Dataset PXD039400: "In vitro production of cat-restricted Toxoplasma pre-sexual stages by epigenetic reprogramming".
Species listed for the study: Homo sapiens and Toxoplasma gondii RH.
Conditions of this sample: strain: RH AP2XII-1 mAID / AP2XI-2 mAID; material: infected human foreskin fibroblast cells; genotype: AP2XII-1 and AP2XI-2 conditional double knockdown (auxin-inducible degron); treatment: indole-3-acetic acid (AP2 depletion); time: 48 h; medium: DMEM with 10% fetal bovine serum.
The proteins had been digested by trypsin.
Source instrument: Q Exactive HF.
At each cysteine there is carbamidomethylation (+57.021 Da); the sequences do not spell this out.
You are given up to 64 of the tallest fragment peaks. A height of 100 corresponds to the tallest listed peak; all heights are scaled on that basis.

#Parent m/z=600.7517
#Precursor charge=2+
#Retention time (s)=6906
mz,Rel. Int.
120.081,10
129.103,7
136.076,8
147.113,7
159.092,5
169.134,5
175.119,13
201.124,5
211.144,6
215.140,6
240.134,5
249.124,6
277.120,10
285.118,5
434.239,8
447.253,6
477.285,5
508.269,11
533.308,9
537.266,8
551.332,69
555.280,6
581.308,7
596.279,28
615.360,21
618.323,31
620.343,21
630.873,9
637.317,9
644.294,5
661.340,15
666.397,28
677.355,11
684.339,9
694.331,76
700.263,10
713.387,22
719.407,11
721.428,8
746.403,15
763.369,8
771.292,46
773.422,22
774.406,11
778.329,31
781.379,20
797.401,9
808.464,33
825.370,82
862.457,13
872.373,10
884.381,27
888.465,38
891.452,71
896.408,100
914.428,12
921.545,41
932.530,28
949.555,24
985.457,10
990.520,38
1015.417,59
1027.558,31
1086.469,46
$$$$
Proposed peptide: SGCAMGEWFR
Match confidence: confident
Other contenders: none
Calculated mass: 1199.4852 Da | Mass error: +3.0 ppm | Matched intensity: 22% | Bond coverage: 6 of 9 | Precursor neutral mass: 1199.489 Da | Termini: one end was not made by the enzyme
Ions assigned: {"120.081": "immonium F", "159.092": "immonium W", "175.119": "y1", "508.269": "y3", "637.317": "y4", "694.331": "y5", "825.370": "y6", "896.408": "y7"}